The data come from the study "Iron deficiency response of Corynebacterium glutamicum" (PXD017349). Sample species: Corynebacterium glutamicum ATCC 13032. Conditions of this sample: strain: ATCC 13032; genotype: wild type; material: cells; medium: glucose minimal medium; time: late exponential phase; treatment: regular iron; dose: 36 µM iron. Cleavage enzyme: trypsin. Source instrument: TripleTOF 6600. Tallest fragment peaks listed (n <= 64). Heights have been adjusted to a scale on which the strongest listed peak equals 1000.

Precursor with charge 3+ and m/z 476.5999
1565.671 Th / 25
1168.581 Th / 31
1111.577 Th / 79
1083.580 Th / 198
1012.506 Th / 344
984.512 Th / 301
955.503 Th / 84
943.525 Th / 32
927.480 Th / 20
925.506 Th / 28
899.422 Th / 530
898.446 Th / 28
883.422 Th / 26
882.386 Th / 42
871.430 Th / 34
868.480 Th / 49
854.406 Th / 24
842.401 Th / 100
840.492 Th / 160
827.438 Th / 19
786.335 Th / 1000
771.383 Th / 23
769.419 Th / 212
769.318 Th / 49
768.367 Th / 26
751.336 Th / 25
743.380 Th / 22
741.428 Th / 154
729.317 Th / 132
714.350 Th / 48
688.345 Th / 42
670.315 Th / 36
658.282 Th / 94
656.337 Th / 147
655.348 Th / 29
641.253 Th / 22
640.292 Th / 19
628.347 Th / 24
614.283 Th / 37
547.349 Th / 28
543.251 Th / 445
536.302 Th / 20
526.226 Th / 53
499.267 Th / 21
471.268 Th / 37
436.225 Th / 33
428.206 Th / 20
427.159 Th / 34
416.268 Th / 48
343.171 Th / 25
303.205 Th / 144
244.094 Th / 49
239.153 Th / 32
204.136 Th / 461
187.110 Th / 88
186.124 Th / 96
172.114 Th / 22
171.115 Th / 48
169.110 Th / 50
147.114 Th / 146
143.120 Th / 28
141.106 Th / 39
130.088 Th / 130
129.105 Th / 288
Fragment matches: 899.422 -> b9 | 204.136 -> y2 | 1012.506 -> b10 | 984.512 -> a10 | 129.105 -> y1-H2O | 147.114 -> y1 | 303.205 -> y3 | 130.088 -> y1-NH3 | 186.124 -> y2-H2O | 187.110 -> y2-NH3 | 955.503 -> y9-NH3 | 244.094 -> internal GAD | 171.115 -> b2 | 882.386 -> b9-NH3 | 871.430 -> a9 | 143.120 -> a2 | 536.302 -> y10 2+
First choice: IGADVRDGDILVGK (0.99)
Chemical formula: C61H106N18O21; Monoisotopic mass: 1426.7780 Da; Error: -0.1 ppm; Intensity explained: 42%; Bond coverage: 7 of 13; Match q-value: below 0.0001; Organism: Corynebacterium glutamicum; Residues the ladder does not order: I1-G2, A3-D4, V5-D9